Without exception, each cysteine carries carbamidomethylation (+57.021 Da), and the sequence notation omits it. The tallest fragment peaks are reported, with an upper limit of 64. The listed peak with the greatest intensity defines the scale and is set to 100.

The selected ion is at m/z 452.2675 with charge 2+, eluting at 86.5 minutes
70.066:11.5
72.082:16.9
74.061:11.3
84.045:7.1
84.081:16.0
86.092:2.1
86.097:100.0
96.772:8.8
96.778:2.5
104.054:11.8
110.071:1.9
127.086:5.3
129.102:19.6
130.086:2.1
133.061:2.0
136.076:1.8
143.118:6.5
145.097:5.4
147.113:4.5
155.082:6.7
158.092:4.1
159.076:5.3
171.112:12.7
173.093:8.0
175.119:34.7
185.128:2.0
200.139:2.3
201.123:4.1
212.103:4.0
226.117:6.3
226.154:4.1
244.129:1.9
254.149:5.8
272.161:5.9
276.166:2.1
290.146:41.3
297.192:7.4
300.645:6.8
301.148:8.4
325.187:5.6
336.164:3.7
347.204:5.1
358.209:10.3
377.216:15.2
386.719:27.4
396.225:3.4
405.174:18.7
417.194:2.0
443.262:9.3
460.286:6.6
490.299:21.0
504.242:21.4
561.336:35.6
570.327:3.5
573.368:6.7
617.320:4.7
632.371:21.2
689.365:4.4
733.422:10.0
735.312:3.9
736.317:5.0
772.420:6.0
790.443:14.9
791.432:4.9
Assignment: LGTAALTTR
Conf.: 0.99
Calculated mass: 902.5185 Da; Precursor mass error: +2.1 ppm; Matched intensity: 59%; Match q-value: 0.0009; Measured neutral mass: 902.520 Da
Peak assignments:
- imm T, 74.061
- imm L/I, 86.097
- a2, 143.118
- internal-TA-28, 145.097
- internal-TA-18, 155.082
- y1-17, 158.092
- internal-GT, 159.076
- b2, 171.112
- internal-TA, 173.093
- y1, 175.119
- internal-AL, 185.128
- internal-TAA-18, 226.117
- internal-TAA, 244.129
- b3-18, 254.149
- b3, 272.161
- y2, 276.166
- internal-GTAA, 301.148
- b4-18, 325.187
- y7-18^2, 358.209
- y3, 377.216
- y8-18^2, 386.719
- b5-18, 396.225
- prec-18^2, 443.262
- y4, 490.299
- y5, 561.336
- y6, 632.371
- y7, 733.422
- y8, 790.443

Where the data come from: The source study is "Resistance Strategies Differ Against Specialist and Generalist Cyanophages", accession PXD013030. The study examines how naturally resistant marine Synechococcus cyanobacteria resist infection by specialist and generalist cyanophages, and whether resistance acts outside the cell (blocking entry) or inside it (arrest during infection). Proteomics was run on cyanobacterial cultures infected with cyanophages, plus an uninfected culture. Recorded for this sample: organism: Synechococcus; treatment: cyanophage infection. Proteolysis was carried out with trypsin. For these measurements the instrument was Q Exactive and fragmentation was done by HCD.